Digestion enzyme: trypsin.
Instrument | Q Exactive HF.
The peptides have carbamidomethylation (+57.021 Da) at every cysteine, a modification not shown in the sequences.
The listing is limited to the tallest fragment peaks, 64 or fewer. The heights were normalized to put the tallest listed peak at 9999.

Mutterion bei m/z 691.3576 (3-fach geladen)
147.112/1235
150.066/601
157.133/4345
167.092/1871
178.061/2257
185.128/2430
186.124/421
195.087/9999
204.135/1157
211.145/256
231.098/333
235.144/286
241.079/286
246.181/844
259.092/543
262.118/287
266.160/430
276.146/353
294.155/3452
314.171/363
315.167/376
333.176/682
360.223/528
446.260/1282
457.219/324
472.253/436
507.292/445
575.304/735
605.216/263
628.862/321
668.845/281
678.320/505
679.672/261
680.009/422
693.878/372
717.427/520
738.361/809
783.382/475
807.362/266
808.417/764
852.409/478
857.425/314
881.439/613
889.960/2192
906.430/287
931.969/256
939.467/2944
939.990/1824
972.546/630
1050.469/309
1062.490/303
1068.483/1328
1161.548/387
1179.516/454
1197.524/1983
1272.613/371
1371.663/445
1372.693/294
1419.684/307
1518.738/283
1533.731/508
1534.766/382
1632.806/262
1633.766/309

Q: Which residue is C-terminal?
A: K, lysine.

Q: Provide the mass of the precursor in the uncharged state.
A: 2071.051 Da, where the mass equals 3 times (m/z − 1.00728).

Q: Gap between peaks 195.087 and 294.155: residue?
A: They sit 99.068 apart, and that matches valine (V) (residue mass 99.068).

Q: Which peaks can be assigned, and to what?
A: 195.087 (b2) | 294.155 (b3) | 889.960 (y15^2) | 167.092 (a2) | 147.112 (y1) | 246.181 (y2) | 808.417 (y14^2) | 972.546 (y9) | 881.439 (y15-17^2) | 259.092 (int(EE)) | 360.223 (y3) | 717.427 (y6) | 678.320 (b12^2) | 783.382 (b14^2) | 507.292 (y4) | 472.253 (int(PLFN)) | 266.160 (a3) | 276.146 (b3-18) | 231.098 (int(TE)) | 457.219 (b4) | 628.862 (y11^2) | 262.118 (int(FN)) | 241.079 (int(EE-18)) | 211.145 (int(PL))

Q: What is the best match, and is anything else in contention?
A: GHVYTEEQRPGTPLFNVK (confidence 99%)
Another precursor seems to contribute: ALEESNYELEGK, charge 2, m/z 691.33; its peaks: 185.128 (b2) | 204.135 (y2) | 314.171 (b3) | 333.176 (y3) | 446.260 (y4) | 575.304 (y5) | 738.361 (y6) | 852.409 (y7) | 1068.483 (y9) | 1197.524 (y10)